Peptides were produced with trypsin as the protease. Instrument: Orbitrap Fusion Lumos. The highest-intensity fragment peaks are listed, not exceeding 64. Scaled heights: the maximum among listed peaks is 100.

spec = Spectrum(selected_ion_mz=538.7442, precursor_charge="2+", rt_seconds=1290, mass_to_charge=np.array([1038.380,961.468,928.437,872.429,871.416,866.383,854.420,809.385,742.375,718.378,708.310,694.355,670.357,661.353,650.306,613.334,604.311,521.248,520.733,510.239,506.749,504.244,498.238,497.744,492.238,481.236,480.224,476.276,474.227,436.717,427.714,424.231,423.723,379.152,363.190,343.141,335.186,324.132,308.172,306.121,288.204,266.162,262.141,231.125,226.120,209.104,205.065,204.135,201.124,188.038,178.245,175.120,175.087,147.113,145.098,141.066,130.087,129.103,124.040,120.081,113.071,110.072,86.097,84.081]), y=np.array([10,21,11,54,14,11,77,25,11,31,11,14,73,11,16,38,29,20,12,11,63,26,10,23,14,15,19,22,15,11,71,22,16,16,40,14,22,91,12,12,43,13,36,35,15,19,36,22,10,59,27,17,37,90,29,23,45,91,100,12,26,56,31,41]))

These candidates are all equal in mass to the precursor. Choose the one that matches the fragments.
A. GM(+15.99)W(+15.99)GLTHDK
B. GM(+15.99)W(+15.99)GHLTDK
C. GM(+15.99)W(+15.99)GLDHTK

B = GM(+15.99)W(+15.99)GHLTDK.

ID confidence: 0.90
Labelled peaks:
mz,ion
84.081,K-NH3 immonium
86.097,L/I immonium
110.072,H immonium
129.103,y1-H2O
130.087,y1-NH3
141.066,b2-CH4SO
147.113,y1
205.065,b2
262.141,y2
308.172,int(GHL)
343.141,b3-CH4SO
363.190,y3
427.714,y7-H2O++
436.717,y7++
476.276,y4
506.749,parent-CH4SO++
510.239,y8++
613.334,y5
650.306,b6-CH4SO
670.357,y6
854.420,y7-H2O
866.383,b8-CH4SO
872.429,y7